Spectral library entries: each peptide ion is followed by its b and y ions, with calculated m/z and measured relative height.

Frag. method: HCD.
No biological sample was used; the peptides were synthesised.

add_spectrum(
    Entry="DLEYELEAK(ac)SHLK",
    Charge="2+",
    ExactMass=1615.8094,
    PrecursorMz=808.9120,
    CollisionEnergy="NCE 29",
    productMz=[147.113, 229.118, 260.197, 358.161, 397.256, 484.288, 521.224, 630.335, 650.267, 654.393, 694.856, 725.430, 751.398, 763.351, 854.473, 967.557, 1096.600, 1259.663, 1388.706],
    rel=[9, 74, 14, 90, 15, 42, 21, 36, 27, 28, 26, 58, 10, 12, 85, 100, 70, 58, 15],
    annotation=["y1", "b2", "y2", "b3", "y3", "y4", "b4", "y10++", "b5", "y5", "y11++", "y6", "y12++", "b6", "y7", "y8", "y9", "y10", "y11"]
)

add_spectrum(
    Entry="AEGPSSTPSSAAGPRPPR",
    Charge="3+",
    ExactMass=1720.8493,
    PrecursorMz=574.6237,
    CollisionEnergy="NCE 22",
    productMz=[201.087, 258.108, 442.193, 529.225, 546.799, 597.323, 630.273, 640.839, 684.355, 732.881, 761.392],
    rel=[28, 11, 4, 7, 100, 50, 7, 33, 22, 24, 80],
    annotation=["b2", "b3", "b5", "b6", "y11++", "y12++", "b7", "y13++", "y14++", "y15++", "y16++"]
)

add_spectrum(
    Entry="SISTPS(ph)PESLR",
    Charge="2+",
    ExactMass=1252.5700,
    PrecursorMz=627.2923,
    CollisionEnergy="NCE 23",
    productMz=[175.119, 201.123, 288.155, 389.203, 433.194, 483.718, 527.234, 601.330, 865.382, 966.429, 1053.461],
    rel=[6, 48, 7, 10, 88, 15, 25, 14, 100, 15, 70],
    annotation=["y1", "b2", "b3", "b4", "y7++", "y8++", "y9++", "y5", "y7", "y8", "y9"]
)

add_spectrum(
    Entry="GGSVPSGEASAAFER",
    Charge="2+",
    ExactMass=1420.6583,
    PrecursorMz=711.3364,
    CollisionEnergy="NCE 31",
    productMz=[175.119, 202.082, 301.151, 451.230, 522.267, 561.265, 593.304, 610.799, 680.336, 751.373, 880.416, 937.437, 1024.469, 1121.522],
    rel=[4, 15, 4, 3, 4, 60, 4, 3, 9, 14, 4, 15, 20, 100],
    annotation=["y1", "b3", "b4", "y3", "y4", "y11++", "y5", "y12++", "y6", "y7", "y8", "y9", "y10", "y11"]
)

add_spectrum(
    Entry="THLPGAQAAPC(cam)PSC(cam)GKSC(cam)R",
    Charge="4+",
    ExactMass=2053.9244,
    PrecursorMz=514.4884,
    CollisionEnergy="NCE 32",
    productMz=[175.119, 239.114, 289.158, 352.198, 353.188, 388.706, 403.504, 422.182, 427.684, 476.210, 506.272, 550.277, 556.226, 577.309, 604.752, 607.298, 640.271, 675.789, 705.368, 767.329, 776.405, 854.361, 951.414, 1111.444],
    rel=[6, 13, 11, 17, 31, 23, 35, 7, 2, 62, 11, 7, 36, 29, 100, 15, 16, 6, 27, 6, 17, 8, 99, 2],
    annotation=["y1", "b2", "b6++", "b3", "b7++", "b8++", "y10+++", "y3", "y7++", "y8++", "b5", "y4", "y9++", "b6", "y10++", "y5", "y11++", "y12++", "b7", "y6", "b8", "y7", "y8", "y9"]
)

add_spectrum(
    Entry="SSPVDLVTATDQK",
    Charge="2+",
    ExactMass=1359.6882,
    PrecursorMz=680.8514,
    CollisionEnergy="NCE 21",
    productMz=[147.113, 175.071, 272.124, 275.171, 371.193, 390.198, 486.219, 491.246, 562.283, 593.819, 599.304, 637.335, 663.331, 698.372, 762.399, 799.420, 875.483, 990.510, 1089.579, 1186.631],
    rel=[1, 3, 1, 3, 3, 3, 2, 4, 5, 100, 4, 2, 15, 4, 9, 1, 4, 8, 2, 3],
    annotation=["y1", "b2", "b3", "y2", "b4", "y3", "b5", "y4", "y5", "y11++", "b6", "y12++", "y6", "b7", "y7", "b8", "y8", "y9", "y10", "y11"]
)

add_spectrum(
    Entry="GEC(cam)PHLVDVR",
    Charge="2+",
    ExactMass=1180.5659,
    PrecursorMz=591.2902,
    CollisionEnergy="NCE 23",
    productMz=[175.119, 187.071, 274.187, 347.102, 369.716, 389.214, 418.243, 488.283, 498.258, 581.214, 601.367, 694.298, 738.426, 793.366, 835.478, 908.393, 995.509, 1007.461],
    rel=[3, 1, 100, 12, 5, 6, 14, 6, 26, 4, 5, 6, 3, 7, 27, 85, 3, 3],
    annotation=["y1", "b2", "y2", "b3", "y6++", "y3", "y7++", "y4", "y8++", "b5", "y5", "b6", "y6", "b7", "y7", "b8", "y8", "b9"]
)

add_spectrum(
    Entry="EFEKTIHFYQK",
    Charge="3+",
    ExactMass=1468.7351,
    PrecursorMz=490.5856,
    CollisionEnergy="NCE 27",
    productMz=[147.113, 275.171, 277.118, 361.685, 438.235, 443.227, 468.751, 516.761, 532.798, 585.303, 597.319, 635.304, 662.322, 670.854, 722.362, 748.388, 835.446, 936.494],
    rel=[38, 15, 17, 82, 35, 5, 34, 5, 56, 100, 79, 4, 45, 29, 39, 4, 6, 16],
    annotation=["y1", "y2", "b2", "y5++", "y3", "b7++", "y7++", "b8++", "y8++", "y4", "y9++", "b5", "b10++", "y10++", "y5", "b6", "y6", "y7"]
)

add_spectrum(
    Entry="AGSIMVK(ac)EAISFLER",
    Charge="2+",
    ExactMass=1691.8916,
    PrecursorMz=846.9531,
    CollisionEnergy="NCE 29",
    productMz=[175.119, 216.098, 304.162, 329.182, 417.246, 460.222, 559.291, 564.314, 567.811, 617.346, 651.346, 682.866, 729.396, 764.430, 835.467, 858.439, 929.476, 964.510, 1042.560, 1134.615, 1233.684, 1364.724],
    rel=[12, 15, 11, 15, 12, 17, 10, 17, 5, 4, 57, 4, 6, 32, 46, 4, 8, 75, 4, 100, 57, 39],
    annotation=["y1", "b3", "y2", "b4", "y3", "b5", "b6", "y4", "y9++", "y10++", "y5", "y11++", "b7", "y6", "y7", "b8", "b9", "y8", "b10", "y9", "y10", "y11"]
)

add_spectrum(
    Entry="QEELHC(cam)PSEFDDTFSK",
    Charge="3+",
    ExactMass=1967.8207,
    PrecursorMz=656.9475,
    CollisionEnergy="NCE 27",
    productMz=[147.113, 234.145, 258.108, 381.213, 430.195, 482.261, 586.759, 597.288, 666.774, 712.315, 735.304, 791.846, 797.325, 856.367, 859.383, 920.888, 988.426, 1075.458, 1172.511, 1332.541],
    rel=[17, 17, 6, 5, 20, 22, 50, 28, 23, 72, 27, 13, 7, 22, 100, 11, 36, 23, 63, 7],
    annotation=["y1", "y2", "b2", "y3", "y7++", "y4", "y10++", "y5", "y11++", "y6", "y12++", "y13++", "b6", "y14++", "y7", "y15++", "y8", "y9", "y10", "y11"]
)

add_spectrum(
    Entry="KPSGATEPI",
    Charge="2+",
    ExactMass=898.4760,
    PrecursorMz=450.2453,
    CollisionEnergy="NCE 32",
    productMz=[132.102, 226.155, 229.155, 370.208, 441.246, 542.293, 671.336, 768.389],
    rel=[3, 5, 100, 1, 6, 10, 65, 1],
    annotation=["y1", "b2", "y2", "b4", "b5", "b6", "b7", "b8"]
)